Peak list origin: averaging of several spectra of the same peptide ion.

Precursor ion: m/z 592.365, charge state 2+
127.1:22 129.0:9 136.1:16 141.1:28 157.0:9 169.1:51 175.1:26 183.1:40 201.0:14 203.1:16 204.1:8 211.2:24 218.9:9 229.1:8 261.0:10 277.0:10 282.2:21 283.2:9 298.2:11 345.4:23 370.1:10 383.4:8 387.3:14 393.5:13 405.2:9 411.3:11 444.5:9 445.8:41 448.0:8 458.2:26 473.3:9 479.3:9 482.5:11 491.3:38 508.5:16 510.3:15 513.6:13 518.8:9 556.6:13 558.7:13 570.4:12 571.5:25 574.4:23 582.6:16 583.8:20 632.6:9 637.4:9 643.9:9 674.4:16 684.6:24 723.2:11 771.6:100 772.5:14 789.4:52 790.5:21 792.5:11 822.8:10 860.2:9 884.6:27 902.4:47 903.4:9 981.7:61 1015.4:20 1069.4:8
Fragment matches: 771.6 y7, 981.7 y9, 491.3 y9^2, 884.6 y8, 458.2 y4, 175.1 y1 or a2, 571.5 y5, 684.6 y6, 345.4 y3, 282.2 b3-18, 203.1 b2, 772.5 y7 13C
Best hit: AMPLSLLIGLR (confidence 99%)
PTMs: none
Elemental formula: C54H98N14O13S
Source protein: Lipoprotein-releasing system transmembrane protein LolE (lolE, P75958)
Location: 2-12
Organism: Escherichia coli
Stretches of unproven order: A1-M2, G9-R11

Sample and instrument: The biological material was derived from Escherichia coli. Spectra were acquired by HCD fragmentation. Fragments were measured at unit resolution, so match them within 0.5 m/z.